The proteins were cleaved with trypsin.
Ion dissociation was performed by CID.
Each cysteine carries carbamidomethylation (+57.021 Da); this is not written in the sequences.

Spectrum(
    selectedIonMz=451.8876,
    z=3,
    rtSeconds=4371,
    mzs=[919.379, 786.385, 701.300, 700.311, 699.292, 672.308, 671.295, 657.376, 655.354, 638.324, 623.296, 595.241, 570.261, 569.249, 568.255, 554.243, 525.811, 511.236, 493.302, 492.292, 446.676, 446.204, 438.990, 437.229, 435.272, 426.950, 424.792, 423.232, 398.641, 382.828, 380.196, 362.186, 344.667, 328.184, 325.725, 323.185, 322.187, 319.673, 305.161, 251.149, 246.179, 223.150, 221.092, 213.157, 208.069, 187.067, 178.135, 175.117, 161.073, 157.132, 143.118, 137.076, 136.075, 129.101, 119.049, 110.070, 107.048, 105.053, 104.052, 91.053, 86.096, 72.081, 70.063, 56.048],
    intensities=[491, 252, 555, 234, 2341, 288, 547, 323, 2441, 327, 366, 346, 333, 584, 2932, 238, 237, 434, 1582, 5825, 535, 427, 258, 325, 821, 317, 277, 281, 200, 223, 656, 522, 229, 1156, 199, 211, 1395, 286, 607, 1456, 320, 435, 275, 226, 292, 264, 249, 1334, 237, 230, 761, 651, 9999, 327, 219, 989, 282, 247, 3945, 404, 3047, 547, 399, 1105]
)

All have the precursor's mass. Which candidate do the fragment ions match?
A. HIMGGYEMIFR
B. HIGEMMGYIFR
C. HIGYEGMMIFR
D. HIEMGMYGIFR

Answer: D
b and y ion matches: 5 for A, 10 for B, 5 for C and 13 for D.

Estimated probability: 0.99
Peak assignments:
136.075  immonium Y
492.292  y4
104.052  immonium M
86.096  immonium L/I
568.255  b5
655.354  y5
699.292  b6
251.149  b2
322.187  y2
175.117  y1
328.184  y5^2+
110.070  immonium H
435.272  y3
380.196  b3
305.161  y2-NH3
671.295  a6
362.186  b3-H2O
919.379  b8
511.236  b4
446.204  parent-NH3^3+
638.324  y5-NH3
319.673  y5-NH3^2+
221.092  internal YG
786.385  y6